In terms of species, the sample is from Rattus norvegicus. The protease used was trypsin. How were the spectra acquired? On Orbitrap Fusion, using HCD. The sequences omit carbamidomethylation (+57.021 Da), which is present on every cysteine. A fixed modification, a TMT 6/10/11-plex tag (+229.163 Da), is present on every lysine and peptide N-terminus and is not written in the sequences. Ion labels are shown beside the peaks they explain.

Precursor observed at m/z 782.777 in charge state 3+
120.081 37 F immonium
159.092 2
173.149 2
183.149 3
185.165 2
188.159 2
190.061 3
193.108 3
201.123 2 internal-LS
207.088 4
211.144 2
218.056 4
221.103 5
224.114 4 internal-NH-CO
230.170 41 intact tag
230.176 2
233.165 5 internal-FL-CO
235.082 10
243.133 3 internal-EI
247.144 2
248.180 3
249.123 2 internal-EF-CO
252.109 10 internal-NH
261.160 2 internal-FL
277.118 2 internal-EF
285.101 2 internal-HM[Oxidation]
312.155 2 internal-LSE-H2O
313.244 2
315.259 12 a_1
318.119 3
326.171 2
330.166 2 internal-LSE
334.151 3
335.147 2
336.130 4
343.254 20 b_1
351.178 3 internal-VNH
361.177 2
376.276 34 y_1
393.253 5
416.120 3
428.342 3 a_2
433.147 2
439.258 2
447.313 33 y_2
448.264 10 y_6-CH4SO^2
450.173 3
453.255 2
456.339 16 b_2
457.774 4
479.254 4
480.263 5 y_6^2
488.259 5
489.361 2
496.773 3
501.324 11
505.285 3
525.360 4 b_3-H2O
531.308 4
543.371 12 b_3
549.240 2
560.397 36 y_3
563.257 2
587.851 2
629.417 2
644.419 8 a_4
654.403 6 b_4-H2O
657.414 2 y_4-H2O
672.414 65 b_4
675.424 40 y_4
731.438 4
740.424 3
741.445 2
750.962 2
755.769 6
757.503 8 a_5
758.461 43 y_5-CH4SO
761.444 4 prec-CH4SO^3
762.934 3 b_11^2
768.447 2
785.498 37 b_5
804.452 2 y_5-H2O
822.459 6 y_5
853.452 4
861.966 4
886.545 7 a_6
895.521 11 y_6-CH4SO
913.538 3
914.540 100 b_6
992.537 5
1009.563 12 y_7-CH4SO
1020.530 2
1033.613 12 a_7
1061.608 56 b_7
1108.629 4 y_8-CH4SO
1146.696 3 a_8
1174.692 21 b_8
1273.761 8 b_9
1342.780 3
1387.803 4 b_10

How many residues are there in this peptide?
The peptide is 16 residues long.

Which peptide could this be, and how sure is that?
LLSEIEFLVNHM[Oxidation]DLAK (firm)

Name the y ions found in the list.
y1, y2, y3, y4, y5 and y6.

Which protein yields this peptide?
Exocyst complex component 1 (Exoc1, A0A8I5ZLJ5), residues 276 to 291 (shared; other genes: 1).